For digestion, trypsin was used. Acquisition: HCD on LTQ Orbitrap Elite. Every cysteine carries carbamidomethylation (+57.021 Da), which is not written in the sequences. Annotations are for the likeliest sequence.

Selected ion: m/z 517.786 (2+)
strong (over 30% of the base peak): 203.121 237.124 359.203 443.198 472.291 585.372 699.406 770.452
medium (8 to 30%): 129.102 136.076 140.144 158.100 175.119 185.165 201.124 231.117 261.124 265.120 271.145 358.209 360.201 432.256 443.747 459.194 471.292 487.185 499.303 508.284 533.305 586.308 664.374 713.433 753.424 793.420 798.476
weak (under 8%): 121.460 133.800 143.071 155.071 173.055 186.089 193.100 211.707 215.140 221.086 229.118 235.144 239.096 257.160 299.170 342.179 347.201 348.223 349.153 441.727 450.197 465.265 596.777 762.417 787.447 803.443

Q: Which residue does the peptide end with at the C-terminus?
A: Residue: arginine (R).

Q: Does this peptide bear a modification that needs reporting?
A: None to report.

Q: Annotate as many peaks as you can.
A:
175.119 → y1
359.203 → y3
472.291 → y4
585.372 → y5
713.433 → y6
770.452 → y7
265.120 → b2
450.197 → b4
342.179 → y3-NH3
753.424 → y7-NH3
237.124 → a2
299.170 → int(GQI)
349.153 → int(YGQ)
136.076 → immonium Y

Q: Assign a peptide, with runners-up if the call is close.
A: TYGQIIPSR (very high)

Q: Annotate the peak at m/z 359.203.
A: m/z 359.203 corresponds to y3, i.e. the last 3 residues (PSR), charge 1+.

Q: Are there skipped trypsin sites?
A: No.